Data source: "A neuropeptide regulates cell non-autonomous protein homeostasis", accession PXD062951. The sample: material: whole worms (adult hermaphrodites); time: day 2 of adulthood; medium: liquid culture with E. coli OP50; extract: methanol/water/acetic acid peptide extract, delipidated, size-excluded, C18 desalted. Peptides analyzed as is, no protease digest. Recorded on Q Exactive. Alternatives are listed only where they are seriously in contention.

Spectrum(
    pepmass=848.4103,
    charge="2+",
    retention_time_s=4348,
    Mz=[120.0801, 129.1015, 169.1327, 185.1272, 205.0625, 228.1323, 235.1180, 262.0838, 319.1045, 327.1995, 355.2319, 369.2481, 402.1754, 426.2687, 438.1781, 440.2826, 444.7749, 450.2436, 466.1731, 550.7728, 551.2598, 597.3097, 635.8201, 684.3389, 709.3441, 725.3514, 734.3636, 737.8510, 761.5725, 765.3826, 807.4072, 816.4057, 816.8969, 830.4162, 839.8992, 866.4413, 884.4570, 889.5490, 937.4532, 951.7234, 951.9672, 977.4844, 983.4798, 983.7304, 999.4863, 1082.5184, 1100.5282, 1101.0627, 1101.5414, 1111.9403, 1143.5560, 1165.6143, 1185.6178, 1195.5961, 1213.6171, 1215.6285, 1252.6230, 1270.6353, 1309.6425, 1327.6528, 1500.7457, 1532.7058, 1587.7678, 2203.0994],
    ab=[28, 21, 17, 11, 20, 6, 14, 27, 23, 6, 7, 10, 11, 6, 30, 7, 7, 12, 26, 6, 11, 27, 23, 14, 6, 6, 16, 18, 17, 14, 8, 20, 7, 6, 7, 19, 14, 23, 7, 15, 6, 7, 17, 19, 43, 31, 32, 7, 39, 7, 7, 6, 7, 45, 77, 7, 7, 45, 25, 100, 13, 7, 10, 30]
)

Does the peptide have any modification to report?
Yes (oxidation on M14 and amidation on the C-terminus).

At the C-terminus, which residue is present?
Phenylalanine, i.e. F.

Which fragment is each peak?
ion	m/z
immonium F	120.08
b2	185.13
internal GM(+15.99)	205.06
internal LGG	228.13
internal GGM(+15.99)	262.08
internal GGM(+15.99)G	319.10
b4	450.24
b10++	550.77
b5	597.31
b12++	635.82
b6	684.34
b14++	737.85
precursor-CH4SO++	816.41
precursor-NH3++	839.90
b8-H2O	866.44
b8	884.46
b9	999.49
b10-H2O	1082.52
b10	1100.53
a11	1185.62
b11-H2O	1195.60
b11	1213.62
b12-H2O	1252.62
b12	1270.64
b13-H2O	1309.64
b13	1327.65

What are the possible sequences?
- ALQHFSSLDTLGGM(+15.99)GF-(-0.98) | 99%

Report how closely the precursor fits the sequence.
Expected m/z 848.4116; deviation -1.5 ppm.

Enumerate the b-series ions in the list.
b2, b4, b5, b6, b8, b9, b10, b11, b12, b13 and b14.

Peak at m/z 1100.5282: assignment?
That's b10 at m/z 1100.5282, in other words the first 10 residues (ALQHFSSLDT), charge 1+.

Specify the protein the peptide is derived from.
Neuropeptide-Like Protein (nlp-5, Q20017), residues 105 to 120.